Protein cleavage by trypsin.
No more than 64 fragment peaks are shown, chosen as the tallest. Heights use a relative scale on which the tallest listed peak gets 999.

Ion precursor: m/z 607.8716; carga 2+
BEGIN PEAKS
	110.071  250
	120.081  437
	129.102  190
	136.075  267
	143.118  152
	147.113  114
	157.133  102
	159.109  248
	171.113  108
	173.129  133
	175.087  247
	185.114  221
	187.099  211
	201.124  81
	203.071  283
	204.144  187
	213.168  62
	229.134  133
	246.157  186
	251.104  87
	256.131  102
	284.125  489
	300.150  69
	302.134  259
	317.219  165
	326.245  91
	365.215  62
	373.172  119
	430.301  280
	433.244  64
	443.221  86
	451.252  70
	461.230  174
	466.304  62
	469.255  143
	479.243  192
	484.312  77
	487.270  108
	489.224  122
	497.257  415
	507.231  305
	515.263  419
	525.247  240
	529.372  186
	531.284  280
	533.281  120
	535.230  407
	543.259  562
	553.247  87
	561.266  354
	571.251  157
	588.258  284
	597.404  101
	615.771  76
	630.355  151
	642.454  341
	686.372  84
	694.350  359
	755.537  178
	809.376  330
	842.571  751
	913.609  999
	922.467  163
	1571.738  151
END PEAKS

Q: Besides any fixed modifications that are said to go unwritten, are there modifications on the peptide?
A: None to report.

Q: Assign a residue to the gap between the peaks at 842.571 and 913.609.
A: Taking the difference yields 71.038, in agreement with alanine (A), residue mass 71.037.

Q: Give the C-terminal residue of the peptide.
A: Lysine, symbol K.

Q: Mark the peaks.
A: y1 +K = 147.113; y3 +LG = 317.219; y4 +L = 430.301; y5 +V = 529.372; y6 +L = 642.454; y7 +I = 755.537; y8 +S = 842.571; y9 +A = 913.609; b3 +DSV = 302.134; b4 +A = 373.172; b7 +SIL = 686.372; y1-H2O = 129.102; b3-H2O = 284.125; internal-ILV = 326.245

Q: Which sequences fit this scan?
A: DSVASILVLLGK (prob. 99%)

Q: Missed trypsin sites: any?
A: None.

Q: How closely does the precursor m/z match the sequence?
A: That is an error of +0.4 ppm, since the calculated m/z is 607.8714.

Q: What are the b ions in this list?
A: b3, b4 and b7.